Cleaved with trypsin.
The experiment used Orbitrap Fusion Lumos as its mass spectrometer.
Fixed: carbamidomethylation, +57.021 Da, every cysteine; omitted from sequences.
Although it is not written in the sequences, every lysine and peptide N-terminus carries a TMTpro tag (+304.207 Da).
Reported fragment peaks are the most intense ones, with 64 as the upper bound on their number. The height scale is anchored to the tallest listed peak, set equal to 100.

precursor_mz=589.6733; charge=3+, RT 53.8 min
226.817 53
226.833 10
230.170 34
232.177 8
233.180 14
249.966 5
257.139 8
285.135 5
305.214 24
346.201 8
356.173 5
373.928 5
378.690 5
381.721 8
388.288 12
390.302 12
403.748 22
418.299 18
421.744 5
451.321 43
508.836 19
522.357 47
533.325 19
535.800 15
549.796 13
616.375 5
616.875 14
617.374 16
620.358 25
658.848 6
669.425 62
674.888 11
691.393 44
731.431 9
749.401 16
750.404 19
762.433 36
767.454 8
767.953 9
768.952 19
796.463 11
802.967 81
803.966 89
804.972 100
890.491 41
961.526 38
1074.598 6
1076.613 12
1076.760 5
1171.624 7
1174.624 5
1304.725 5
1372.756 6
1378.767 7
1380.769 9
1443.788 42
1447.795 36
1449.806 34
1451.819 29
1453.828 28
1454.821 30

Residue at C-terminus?
K, that is, lysine.

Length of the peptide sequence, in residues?
Residues: 11.

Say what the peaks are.
669.425	y_3
522.357	y_2
691.393	b_4
451.321	y_1
890.491	b_6
961.526	b_7
762.433	b_5
620.358	b_3
305.214	tag ion
403.748	y_4^2
418.299	b_1
549.796	b_8^2
390.302	a_1
1076.613	y_7
658.848	b_10^2
356.173	int. AHF

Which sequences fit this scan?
{"ISDAAQAHFAK": 0.98}

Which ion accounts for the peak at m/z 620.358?
m/z 620.358, ion b_3, the first 3 residues (ISD), charge 1+.

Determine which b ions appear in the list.
b1, b3, b4, b5, b6, b7, b8 and b10.